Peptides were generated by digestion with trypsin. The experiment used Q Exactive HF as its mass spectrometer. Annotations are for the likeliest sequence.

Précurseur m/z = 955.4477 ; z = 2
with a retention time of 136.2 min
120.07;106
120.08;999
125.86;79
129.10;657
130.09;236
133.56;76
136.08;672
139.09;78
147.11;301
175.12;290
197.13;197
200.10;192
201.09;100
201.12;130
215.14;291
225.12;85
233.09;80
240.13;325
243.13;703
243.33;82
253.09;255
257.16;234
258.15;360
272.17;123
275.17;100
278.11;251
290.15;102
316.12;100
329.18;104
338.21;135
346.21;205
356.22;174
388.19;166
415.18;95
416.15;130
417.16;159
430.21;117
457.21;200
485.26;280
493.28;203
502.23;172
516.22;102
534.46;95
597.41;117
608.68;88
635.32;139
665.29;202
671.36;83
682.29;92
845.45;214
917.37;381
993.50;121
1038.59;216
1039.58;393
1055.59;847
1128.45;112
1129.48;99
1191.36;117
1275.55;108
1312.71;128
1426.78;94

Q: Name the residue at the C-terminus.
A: Lysine [K].

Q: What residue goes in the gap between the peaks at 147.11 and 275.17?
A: With a residue mass of 128.06, glutamine (Q) matches the gap of 128.06.

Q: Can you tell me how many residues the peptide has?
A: A total of 16 residues.

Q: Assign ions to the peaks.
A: 147.11 y1 +K; 275.17 y2 +Q; 346.21 y3 +A; 493.28 y4 +F; 993.50 y9; 225.12 b2 +(pyro)-QL; 388.19 b3 +Y; 502.23 b4 +N; 665.29 b5 +Y; 917.37 b7 +HD; 1128.45 b9 +PN; 1275.55 b10 +F; 129.10 y1-H2O; 130.09 y1-NH3; 257.16 y2-H2O; 258.15 y2-NH3; 329.18 y3-NH3; 197.13 a2; 290.15 int FAA; 430.21 int PNFA; 120.08 imm. F; 136.08 imm. Y

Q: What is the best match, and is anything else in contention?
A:
1) (pyro)-QLYNYHDPNFAAFAQK [high, 99%]
Probable second peptide in the scan: ELLELEKPLPLPAYER, 2+, precursor 955.53. Ions: 175.12 y1; 243.13 b2; 356.22 b3; 485.26 b4; 635.32 y5; 845.45 y7; 1055.59 y9